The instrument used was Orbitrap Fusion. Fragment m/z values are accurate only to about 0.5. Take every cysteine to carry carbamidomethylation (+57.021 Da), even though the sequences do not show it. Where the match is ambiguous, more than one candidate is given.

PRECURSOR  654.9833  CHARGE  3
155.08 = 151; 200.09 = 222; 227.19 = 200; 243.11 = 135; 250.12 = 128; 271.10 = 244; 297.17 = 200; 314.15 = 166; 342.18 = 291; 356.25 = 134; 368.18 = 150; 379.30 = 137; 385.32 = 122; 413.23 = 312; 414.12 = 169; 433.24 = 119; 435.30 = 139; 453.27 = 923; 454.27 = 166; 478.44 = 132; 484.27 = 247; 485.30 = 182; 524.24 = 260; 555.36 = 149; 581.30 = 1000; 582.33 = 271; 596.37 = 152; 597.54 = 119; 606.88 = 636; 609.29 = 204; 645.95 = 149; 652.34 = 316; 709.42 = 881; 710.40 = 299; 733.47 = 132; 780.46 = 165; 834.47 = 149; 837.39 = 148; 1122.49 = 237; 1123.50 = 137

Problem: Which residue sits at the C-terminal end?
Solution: R, that is, arginine.

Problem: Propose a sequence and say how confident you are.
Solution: GAAAAAAASGAAGGGGGGAGAGAPGGGR(+10.01)
Est. probability: 0.99

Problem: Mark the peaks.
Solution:
356.25 → y4
453.27 → y5
227.19 → y5 2+
524.24 → y6
581.30 → y7
652.34 → y8
709.42 → y9
780.46 → y10
837.39 → y11
1122.49 → y16
200.09 → b3
271.10 → b4
342.18 → b5
413.23 → b6
484.27 → b7
555.36 → b8
478.44 → b14 2+
435.30 → y5-H2O
314.15 → a5
454.27 → y5 iso1
582.33 → y7 iso1
710.40 → y9 iso1
1123.50 → y16 iso1

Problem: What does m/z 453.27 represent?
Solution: The signal at m/z 453.27 is annotated y5: the last 5 residues (PGGGR), charge 1+.

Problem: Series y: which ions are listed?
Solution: y4, y5, y6, y7, y8, y9, y10, y11 and y16.

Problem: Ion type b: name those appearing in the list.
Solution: b3, b4, b5, b6, b7, b8 and b14.

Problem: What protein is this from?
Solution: Integrator complex subunit 3 (INTS3, Q68E01), residues 8 to 35.